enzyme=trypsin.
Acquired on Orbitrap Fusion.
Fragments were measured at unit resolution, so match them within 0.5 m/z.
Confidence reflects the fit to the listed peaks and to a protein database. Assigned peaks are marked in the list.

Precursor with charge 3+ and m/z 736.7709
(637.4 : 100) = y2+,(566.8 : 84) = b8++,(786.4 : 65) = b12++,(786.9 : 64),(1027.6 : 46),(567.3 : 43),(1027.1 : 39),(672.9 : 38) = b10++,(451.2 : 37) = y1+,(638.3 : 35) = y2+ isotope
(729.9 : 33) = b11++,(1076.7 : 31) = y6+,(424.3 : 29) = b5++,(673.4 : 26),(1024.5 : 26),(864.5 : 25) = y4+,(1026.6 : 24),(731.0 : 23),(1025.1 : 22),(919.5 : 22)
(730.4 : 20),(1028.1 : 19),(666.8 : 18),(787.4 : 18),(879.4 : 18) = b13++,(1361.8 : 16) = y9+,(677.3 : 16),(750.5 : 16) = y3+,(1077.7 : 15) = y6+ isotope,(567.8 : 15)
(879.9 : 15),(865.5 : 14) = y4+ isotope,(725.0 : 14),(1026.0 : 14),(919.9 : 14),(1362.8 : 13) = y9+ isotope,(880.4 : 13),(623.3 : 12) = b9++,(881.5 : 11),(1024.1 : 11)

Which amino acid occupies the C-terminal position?
K, that is, lysine.

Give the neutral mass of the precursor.
The value is 2207.291 Da, the product of (m/z − 1.00728) and 3.

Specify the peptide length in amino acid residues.
The peptide has 14 residues.

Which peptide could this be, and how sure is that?
(+304.21)-GTRLDGLDLVNIWK(+304.21) (99%)

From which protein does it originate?
Alkaline phosphatase (ALPL, A0A1D5R5B1), residues 244 to 257.

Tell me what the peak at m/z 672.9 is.
The peak at m/z 672.9 is assigned to b10++, which represents the first 10 residues (GTRLDGLDLV), charge 2+.

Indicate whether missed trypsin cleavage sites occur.
The count is 1, after R3.